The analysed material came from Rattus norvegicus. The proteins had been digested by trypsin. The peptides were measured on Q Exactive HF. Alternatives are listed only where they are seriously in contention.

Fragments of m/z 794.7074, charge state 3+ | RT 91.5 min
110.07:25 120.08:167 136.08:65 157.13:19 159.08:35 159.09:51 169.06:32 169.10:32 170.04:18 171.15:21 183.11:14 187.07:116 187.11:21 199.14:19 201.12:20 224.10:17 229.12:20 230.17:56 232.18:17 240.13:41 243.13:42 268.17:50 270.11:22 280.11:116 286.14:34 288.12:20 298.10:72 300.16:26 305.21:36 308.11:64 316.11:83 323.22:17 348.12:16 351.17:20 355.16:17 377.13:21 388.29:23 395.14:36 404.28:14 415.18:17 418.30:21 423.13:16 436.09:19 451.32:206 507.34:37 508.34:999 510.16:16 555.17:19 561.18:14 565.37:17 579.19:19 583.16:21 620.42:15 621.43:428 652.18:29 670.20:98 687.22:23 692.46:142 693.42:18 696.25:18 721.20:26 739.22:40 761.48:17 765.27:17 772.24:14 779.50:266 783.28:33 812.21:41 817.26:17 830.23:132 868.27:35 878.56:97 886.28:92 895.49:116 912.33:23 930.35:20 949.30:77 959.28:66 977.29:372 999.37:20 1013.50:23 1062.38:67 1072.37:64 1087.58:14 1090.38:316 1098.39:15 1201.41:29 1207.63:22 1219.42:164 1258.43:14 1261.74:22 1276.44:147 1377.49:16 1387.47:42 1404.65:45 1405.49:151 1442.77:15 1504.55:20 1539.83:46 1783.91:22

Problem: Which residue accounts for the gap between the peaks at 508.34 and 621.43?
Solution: The interval measures 113.09 and matches leucine or isoleucine (L/I), residue mass 113.08.

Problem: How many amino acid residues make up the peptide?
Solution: The peptide is 18 residues long.

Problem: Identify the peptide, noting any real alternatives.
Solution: C(cam)FSC(cam)DC(cam)FIEGEVVSALGK(tmtpro)
Assignment confidence: confident
Could also be: n/a

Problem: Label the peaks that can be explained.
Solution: 451.32 (y1+), 508.34 (y2+), 621.43 (y3+), 692.46 (y4+), 779.50 (y5+), 878.56 (y6+), 308.11 (b2+), 395.14 (b3+), 555.17 (b4+), 670.20 (b5+), 830.23 (b6+), 977.29 (b7+), 1090.38 (b8+), 1219.42 (b9+), 1276.44 (b10+), 1405.49 (b11+), 1504.55 (b12+), 761.48 (y5-H2O+), 377.13 (b3-H2O+), 652.18 (b5-H2O+), 812.21 (b6-H2O+), 959.28 (b7-H2O+), 1072.37 (b8-H2O+), 1201.41 (b9-H2O+), 1258.43 (b10-H2O+), 1387.47 (b11-H2O+), 280.11 (a2+), 949.30 (a7+), 1062.38 (a8+), 1377.49 (a11+), 159.08 (int(SA)), 169.06 (int(EG-H2O)), 169.10 (int(VS-H2O)), 171.15 (int(VV-CO)), 187.07 (int(EG)), 187.11 (int(VS)), 199.14 (int(VV)), 201.12 (int(EV-CO)), 229.12 (int(EV)), 243.13 (int(IE)), 286.14 (int(GEV)), 298.10 (int(EGE-H2O)), 300.16 (int(IEG)), 316.11 (int(EGE)), 415.18 (int(EGEV)), 423.13 (int(DC(cam)F)), 436.09 (int(C(cam)DC(cam))), 510.16 (int(FSC(cam)D)), 583.16 (int(C(cam)DC(cam)F)), 120.08 (immonium F), 305.21 (tag ion)